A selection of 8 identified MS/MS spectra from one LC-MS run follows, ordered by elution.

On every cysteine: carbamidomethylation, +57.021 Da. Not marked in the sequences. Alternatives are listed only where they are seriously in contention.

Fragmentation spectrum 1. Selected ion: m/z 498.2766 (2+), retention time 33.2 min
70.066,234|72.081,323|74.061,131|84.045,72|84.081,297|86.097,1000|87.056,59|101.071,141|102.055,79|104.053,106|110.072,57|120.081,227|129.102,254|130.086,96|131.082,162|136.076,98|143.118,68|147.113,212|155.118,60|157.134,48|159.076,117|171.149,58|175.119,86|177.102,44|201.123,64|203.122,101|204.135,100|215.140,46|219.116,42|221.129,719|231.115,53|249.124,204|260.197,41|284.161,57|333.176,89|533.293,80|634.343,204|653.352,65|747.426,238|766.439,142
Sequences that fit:
* TFLTSIEGK	99%
Cleavages seen: 6 of 8; Precursor neutral mass: 994.539 Da; Order taken from the database: T1-F2, S5-I6
Matched peaks: 74.06 [a1+] | 84.05 [immonium E-H2O] | 84.08 [immonium K-NH3] | 86.10 [immonium L/I] | 102.06 [immonium E] | 120.08 [immonium F] | 129.10 [y1-H2O+] | 130.09 [y1-NH3+] | 147.11 [y1+] | 201.12 [int SI] | 204.14 [y2+] | 215.14 [int LT] | 221.13 [a2+] | 231.12 [b2-H2O+] | 249.12 [b2+] | 333.18 [y3+] | 533.29 [y5+] | 634.34 [y6+] | 747.43 [y7+]

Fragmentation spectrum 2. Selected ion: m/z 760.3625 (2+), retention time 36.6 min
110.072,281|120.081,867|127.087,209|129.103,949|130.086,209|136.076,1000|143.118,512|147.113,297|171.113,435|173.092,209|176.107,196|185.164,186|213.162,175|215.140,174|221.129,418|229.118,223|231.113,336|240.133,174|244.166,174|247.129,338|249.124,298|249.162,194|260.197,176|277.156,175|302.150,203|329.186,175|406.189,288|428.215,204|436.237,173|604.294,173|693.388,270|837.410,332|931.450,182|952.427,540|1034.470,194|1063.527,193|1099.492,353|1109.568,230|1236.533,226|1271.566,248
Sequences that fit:
* FTATFDGSAWSTTK	90%
Cleavages seen: 6 of 13; Precursor neutral mass: 1518.710 Da; Order taken from the database: F1-T2, A3-T4, G7-W10, S11-T13
Matched peaks: 120.08 [immonium F] | 129.10 [y1-H2O+] | 130.09 [y1-NH3+] | 147.11 [y1+] | 221.13 [a2+] | 231.11 [b2-H2O+] | 249.12 [b2+] | 302.15 [b3-H2O+] | 436.24 [y4+] | 604.29 [y5-H2O+] | 837.41 [y8+] | 952.43 [y9+] | 1099.49 [y10+] | 1271.57 [y12+]

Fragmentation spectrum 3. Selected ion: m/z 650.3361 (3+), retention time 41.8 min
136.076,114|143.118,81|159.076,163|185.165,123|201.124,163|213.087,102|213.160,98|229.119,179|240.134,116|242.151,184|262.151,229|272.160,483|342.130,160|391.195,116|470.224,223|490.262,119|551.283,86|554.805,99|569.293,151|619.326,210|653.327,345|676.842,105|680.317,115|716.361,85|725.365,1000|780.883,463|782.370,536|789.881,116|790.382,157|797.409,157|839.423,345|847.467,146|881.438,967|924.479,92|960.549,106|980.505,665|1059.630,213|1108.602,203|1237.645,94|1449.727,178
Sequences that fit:
* TGIVEPDEKVVEYVESR	99%
Cleavages seen: 15 of 16; Precursor neutral mass: 1947.986 Da; Order taken from the database: S16-R17
Matched peaks: 136.08 [immonium Y] | 159.08 [b2+] | 185.17 [int IV-CO] | 201.12 [int VE-CO] | 213.09 [int PD] | 213.16 [int IV] | 229.12 [int VE] | 262.15 [y2+] | 272.16 [b3+] | 342.13 [int EPD] | 391.20 [y3+] | 470.22 [int PDEK] | 490.26 [y4+] | 554.81 [y9++] | 569.29 [int PDEKV] | 619.33 [y10++] | 653.33 [y5+] | 676.84 [y11++] | 716.36 [y12-H2O++] | 725.37 [y12++] | 780.88 [y13-H2O++] | 782.37 [y6+] | 789.88 [y13++] | 790.38 [y13++ 13C] | 839.42 [y14++] | 881.44 [y7+] | 924.48 [y16++] | 980.51 [y8+] | 1108.60 [y9+] | 1237.65 [y10+] | 1449.73 [y12+]

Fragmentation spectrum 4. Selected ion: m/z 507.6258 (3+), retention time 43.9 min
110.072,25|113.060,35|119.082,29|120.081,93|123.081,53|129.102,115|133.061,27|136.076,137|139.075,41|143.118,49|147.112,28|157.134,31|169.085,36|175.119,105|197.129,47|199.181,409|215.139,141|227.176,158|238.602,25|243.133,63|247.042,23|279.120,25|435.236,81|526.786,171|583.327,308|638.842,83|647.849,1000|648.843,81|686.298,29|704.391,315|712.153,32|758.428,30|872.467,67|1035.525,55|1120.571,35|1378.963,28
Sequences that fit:
* LLEIYNALRPYR	99%
Cleavages seen: 6 of 11; Precursor neutral mass: 1519.856 Da; Order taken from the database: Y5-R9, P10-Y11
Matched peaks: 136.08 [immonium Y] | 175.12 [y1+] | 199.18 [a2+] | 215.14 [int LE-CO] | 227.18 [b2+] | 243.13 [int LE] | 435.24 [y3+] | 526.79 [y8++] | 583.33 [y9++] | 638.84 [y10-H2O++] | 647.85 [y10++] | 704.39 [y11++] | 758.43 [y6-NH3+] | 872.47 [y7-NH3+]

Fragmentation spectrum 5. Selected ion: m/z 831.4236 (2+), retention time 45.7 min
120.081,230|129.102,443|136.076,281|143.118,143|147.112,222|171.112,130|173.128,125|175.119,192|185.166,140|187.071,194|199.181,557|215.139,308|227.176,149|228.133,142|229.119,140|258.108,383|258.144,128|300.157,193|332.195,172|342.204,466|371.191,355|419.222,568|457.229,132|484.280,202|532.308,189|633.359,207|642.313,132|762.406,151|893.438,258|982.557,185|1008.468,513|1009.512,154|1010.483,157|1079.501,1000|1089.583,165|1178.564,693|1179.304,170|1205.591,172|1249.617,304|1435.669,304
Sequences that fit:
* LLDAAVADMETISGQK	99%
Cleavages seen: 13 of 15; Precursor neutral mass: 1660.833 Da; Order taken from the database: G14-Q15
Matched peaks: 129.10 [y1-H2O+] | 143.12 [int AV-CO] | 147.11 [y1+] | 171.11 [int AV] | 187.07 [int DA] | 199.18 [a2+] | 215.14 [int TI] | 227.18 [b2+] | 229.12 [int LD] | 258.11 [int DAA] | 258.14 [y2-NH3+] | 300.16 [int LDA] | 332.20 [y3+] | 342.20 [b3+] | 371.19 [int LDAA] | 419.22 [y4+] | 484.28 [b5+] | 532.31 [y5+] | 633.36 [y6+] | 762.41 [y7+] | 893.44 [y8+] | 1008.47 [y9+] | 1079.50 [y10+] | 1178.56 [y11+] | 1249.62 [y12+] | 1435.67 [y14+]

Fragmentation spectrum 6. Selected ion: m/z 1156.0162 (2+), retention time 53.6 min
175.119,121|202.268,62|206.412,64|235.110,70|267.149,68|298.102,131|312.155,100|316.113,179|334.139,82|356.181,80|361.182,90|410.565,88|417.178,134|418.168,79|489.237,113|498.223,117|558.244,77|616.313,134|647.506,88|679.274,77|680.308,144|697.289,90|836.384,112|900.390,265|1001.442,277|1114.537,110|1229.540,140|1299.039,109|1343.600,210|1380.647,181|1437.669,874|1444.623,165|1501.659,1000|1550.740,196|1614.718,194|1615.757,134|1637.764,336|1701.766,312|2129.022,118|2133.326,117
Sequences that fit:
* EADFFSIGTNDLTGYTM[+15.9949]AADR	99%
Cleavages seen: 13 of 20; Precursor neutral mass: 2310.018 Da; Order taken from the database: E1-D3, G14-Y15, T16-A18, A19-D20
Matched peaks: 175.12 [y1+] | 235.11 [int FS] | 298.10 [b3-H2O+] | 316.11 [b3+] | 334.14 [int ADF] | 361.18 [y3+] | 679.27 [b6-H2O+] | 680.31 [y6+] | 697.29 [b6+] | 836.38 [y8-CH4SO+] | 900.39 [y8+] | 1001.44 [y9+] | 1114.54 [y10+] | 1229.54 [y11+] | 1343.60 [y12+] | 1380.65 [y13-CH4SO+] | 1437.67 [y14-CH4SO+] | 1444.62 [y13+] | 1501.66 [y14+] | 1550.74 [y15-CH4SO+] | 1614.72 [y15+] | 1701.77 [y16+]

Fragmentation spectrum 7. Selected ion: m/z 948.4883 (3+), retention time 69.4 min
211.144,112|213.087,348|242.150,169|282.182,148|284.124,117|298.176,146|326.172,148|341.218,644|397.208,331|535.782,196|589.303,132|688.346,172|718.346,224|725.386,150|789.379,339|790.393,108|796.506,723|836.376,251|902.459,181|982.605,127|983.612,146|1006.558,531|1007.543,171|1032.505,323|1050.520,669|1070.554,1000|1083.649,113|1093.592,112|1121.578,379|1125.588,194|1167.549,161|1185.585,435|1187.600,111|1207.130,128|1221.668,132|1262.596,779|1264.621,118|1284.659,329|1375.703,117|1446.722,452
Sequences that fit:
* YPLADFEITPDIAIVDPALAETM[+15.9949]PPK	99%
Cleavages seen: 13 of 25; Precursor neutral mass: 2842.443 Da; Order taken from the database: Y1-E7, I8-T9, P10-D11, P17-A18, T22-M23, P24-K26
Matched peaks: 211.14 [int PL] | 213.09 [int PD] | 282.18 [int PLA] | 284.12 [int DPA] | 326.17 [int PDI] | 341.22 [y3+] | 397.21 [int PLAD] | 535.78 [y10++] | 589.30 [y5+] | 718.35 [y6+] | 725.39 [y7-CH4SO+] | 789.38 [y7+] | 836.38 [b7+] | 902.46 [y8+] | 1006.56 [y10-CH4SO+] | 1032.51 [b9-H2O+] | 1050.52 [b9+] | 1070.55 [y10+] | 1121.58 [y11-CH4SO+] | 1185.59 [y11+] | 1262.60 [b11+] | 1284.66 [y12+] | 1375.70 [b12+] | 1446.72 [b13+]

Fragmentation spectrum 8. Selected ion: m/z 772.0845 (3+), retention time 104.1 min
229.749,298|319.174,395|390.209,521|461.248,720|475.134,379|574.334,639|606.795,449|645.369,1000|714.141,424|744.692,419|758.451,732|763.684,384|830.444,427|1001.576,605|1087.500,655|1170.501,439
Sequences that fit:
* ALAPDM[+15.9949]TIEELLTAALALAASGR	90%
Cleavages seen: 8 of 22; Precursor neutral mass: 2313.232 Da; Order taken from the database: A1-E10, T13-A15, S21-R23
Matched peaks: 319.17 [y3+] | 390.21 [y4+] | 461.25 [y5+] | 574.33 [y6+] | 645.37 [y7+] | 758.45 [y8+] | 1001.58 [y11+] | 1087.50 [b10+]

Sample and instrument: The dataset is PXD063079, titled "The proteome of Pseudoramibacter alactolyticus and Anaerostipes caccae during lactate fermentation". Organisms in this study: Anaerostipes caccae and Pseudoramibacter alactolyticus. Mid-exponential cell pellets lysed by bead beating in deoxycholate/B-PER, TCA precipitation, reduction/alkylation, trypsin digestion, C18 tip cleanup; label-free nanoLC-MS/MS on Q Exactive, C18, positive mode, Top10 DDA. The sample: material: cells; time: mid-exponential phase. Cleaved with trypsin. Peptides were fragmented with HCD and the spectra were recorded on Q Exactive.